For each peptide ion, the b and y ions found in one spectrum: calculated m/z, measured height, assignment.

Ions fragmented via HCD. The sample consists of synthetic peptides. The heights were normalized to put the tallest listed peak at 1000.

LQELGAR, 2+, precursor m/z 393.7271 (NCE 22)
-----
673.363 | 170 y6
545.304 | 1000 y5
416.262 | 190 y4
371.193 | 90 b3
337.185 | 100 y6 2+
303.178 | 140 y3
242.150 | 380 b2
175.119 | 20 y1
-----

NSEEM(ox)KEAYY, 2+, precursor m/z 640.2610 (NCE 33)
-----
1098.441 | 60 b9
1078.440 | 70 y8
949.397 | 130 y7
935.378 | 530 b8
864.340 | 230 b7
820.355 | 90 y6
735.298 | 90 b6
673.319 | 160 y5
607.203 | 100 b5
468.192 | 40 b8 2+
460.167 | 150 b4
432.674 | 100 b7 2+
345.145 | 530 y2
331.125 | 190 b3
202.082 | 440 b2
182.081 | 1000 y1
-----

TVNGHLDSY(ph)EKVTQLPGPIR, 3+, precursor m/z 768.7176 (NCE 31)
-----
1567.788 | 10 y13
1324.557 | 30 b11
1196.462 | 160 b10
1108.684 | 30 y10
1067.419 | 50 b9
1052.515 | 160 y18 2+
995.493 | 80 y17 2+
980.589 | 250 y9
966.983 | 80 y16 2+
960.449 | 20 b17 2+
898.453 | 180 y15 2+
881.520 | 650 y8
841.911 | 160 y14 2+
826.869 | 30 b14 2+
824.390 | 30 b8
784.398 | 80 y13 2+
780.473 | 220 y7
762.840 | 30 b13 2+
740.882 | 20 y12 2+
737.358 | 80 b7
712.316 | 120 b12 2+
662.782 | 50 b11 2+
652.414 | 250 y6
622.331 | 80 b6
554.846 | 30 y10 2+
539.330 | 1000 y5
509.247 | 120 b5
442.277 | 60 y4
385.256 | 20 y3
372.188 | 20 b4
315.166 | 30 b3
270.169 | 20 y5 2+
201.123 | 130 b2
175.119 | 70 y1
-----

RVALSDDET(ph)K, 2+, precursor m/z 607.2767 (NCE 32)
-----
886.427 | 750 b8
757.384 | 1000 b7
642.357 | 530 b6
527.330 | 70 b5
440.298 | 100 b4
327.214 | 70 b3
147.113 | 250 y1
-----

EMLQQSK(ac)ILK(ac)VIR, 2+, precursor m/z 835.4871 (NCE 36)
-----
1409.884 | 90 y11
1296.800 | 330 y10
1168.741 | 780 y9
1040.683 | 1000 y8
953.651 | 360 y7
783.545 | 510 y6
670.461 | 580 y5
557.377 | 390 y4
502.233 | 40 b4
387.271 | 290 y3
374.174 | 70 b3
288.203 | 210 y2
261.090 | 460 b2
175.119 | 310 y1
-----

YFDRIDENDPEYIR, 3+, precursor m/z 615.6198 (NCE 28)
-----
1168.491 | 220 b9
1150.501 | 20 y9
1053.464 | 70 b8
939.421 | 130 b7
906.432 | 30 y7
841.394 | 180 y13 2+
810.378 | 90 b6
792.389 | 70 y6
767.860 | 270 y12 2+
710.347 | 50 y11 2+
695.351 | 30 b5
677.362 | 1000 y5
584.749 | 30 b9 2+
582.267 | 60 b4
580.309 | 180 y4
451.266 | 210 y3
339.184 | 440 y5 2+
311.139 | 30 b2
288.203 | 60 y2
175.119 | 70 y1
-----